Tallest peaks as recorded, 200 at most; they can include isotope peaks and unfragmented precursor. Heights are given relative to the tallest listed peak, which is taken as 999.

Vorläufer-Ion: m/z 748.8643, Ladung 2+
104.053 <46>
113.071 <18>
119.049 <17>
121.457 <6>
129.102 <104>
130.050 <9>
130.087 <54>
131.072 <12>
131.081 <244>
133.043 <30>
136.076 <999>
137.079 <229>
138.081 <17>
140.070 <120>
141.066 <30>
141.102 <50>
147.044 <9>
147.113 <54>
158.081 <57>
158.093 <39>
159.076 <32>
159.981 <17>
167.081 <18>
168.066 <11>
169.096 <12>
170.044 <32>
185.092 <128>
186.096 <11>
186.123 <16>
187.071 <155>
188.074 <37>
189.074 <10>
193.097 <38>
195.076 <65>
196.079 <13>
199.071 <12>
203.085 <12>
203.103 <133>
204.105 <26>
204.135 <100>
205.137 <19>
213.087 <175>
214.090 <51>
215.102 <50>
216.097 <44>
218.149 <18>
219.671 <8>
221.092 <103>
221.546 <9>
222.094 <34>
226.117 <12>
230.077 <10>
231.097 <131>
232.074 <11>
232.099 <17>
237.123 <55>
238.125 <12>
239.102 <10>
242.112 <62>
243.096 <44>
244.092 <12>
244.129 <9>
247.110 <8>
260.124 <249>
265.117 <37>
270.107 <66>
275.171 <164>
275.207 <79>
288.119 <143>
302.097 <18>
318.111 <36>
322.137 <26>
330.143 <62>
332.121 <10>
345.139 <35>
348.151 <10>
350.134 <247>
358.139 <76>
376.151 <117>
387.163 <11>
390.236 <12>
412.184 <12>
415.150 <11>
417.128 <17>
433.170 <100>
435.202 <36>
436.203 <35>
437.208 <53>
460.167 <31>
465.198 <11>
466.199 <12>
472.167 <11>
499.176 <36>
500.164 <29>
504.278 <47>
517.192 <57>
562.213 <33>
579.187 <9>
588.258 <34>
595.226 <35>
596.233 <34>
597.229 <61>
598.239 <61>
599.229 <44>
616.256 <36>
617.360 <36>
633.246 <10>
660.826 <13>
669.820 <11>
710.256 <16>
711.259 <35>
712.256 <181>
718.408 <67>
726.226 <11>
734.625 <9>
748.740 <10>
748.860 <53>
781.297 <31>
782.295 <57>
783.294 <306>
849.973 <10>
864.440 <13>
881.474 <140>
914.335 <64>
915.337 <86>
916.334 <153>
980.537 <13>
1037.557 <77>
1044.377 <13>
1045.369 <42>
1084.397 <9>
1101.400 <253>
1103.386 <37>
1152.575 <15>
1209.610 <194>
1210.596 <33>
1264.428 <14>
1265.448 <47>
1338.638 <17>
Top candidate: (cam)-TEGDGVYTLNDKK
Confidence: likely
Runners-up: nothing close
Observed mass: 1495.714 Da
Matched peaks:
147.11 → y1
275.21 → y2
390.24 → y3
504.28 → y4
617.36 → y5
718.41 → y6
881.47 → y7
980.54 → y8
1037.56 → y9
1152.58 → y10
1209.61 → y11
1338.64 → y12
159.08 → b1
288.12 → b2
345.14 → b3
460.17 → b4
517.19 → b5
616.26 → b6
129.10 → y1-H2O
130.09 → y1-NH3
864.44 → y7-NH3
660.83 → y12-H2O^2
270.11 → b2-H2O
499.18 → b5-H2O
598.24 → b6-H2O
131.08 → a1
260.12 → a2
588.26 → a6
748.86 → precursor^2
230.08 → GDG internal
302.10 → EGD internal
136.08 → immonium Y
137.08 → immonium Y isotope
138.08 → immonium Y 2nd isotope

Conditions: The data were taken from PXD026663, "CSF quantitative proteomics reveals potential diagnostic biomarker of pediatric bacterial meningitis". Taxon: Homo sapiens. Peptides were generated by digestion with trypsin. Spectrometer: Q Exactive. Fragment m/z values are singly charged equivalents where a charge could be assigned, and as recorded otherwise.